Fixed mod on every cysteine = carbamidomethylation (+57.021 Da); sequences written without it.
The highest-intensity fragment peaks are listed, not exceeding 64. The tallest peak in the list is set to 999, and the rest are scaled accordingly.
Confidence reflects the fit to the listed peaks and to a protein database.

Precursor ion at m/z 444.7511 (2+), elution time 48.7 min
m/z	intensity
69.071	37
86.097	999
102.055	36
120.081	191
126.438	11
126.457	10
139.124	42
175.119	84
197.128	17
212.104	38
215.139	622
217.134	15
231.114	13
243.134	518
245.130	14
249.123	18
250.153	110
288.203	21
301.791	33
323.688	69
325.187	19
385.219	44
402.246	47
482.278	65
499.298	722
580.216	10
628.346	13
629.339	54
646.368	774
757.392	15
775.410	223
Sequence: IEFPNLR - 99%
Modified residues: none
Calculated mass: 887.4865 Da
Cleavages seen: 6 of 6
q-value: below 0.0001
Observed mass: 887.488 Da
Residues the ladder does not order: none
Assignments:
- 175.119: y(1)+
- 288.203: y(2)+
- 402.246: y(3)+
- 499.298: y(4)+
- 250.153: y(4)++
- 646.368: y(5)+
- 323.688: y(5)++
- 775.410: y(6)+
- 243.134: b(2)+
- 385.219: y(3)-NH3+
- 482.278: y(4)-NH3+
- 629.339: y(5)-NH3+
- 215.139: a(2)+
- 212.104: PN internal
- 217.134: FP-CO internal
- 245.130: FP internal
- 325.187: PNL internal
- 86.097: immonium L/I
- 102.055: immonium E
- 120.081: immonium F

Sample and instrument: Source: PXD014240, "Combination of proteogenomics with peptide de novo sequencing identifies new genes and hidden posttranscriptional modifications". Taxon: Sordaria macrospora. Recorded for this sample: strain: R19027 (wild type); genotype: wild type; genome: PRJNA391581; material: mycelium; time: 7 days; medium: BMM liquid medium; method: trypsin digestion, pH 8. Protein digestion was performed with trypsin.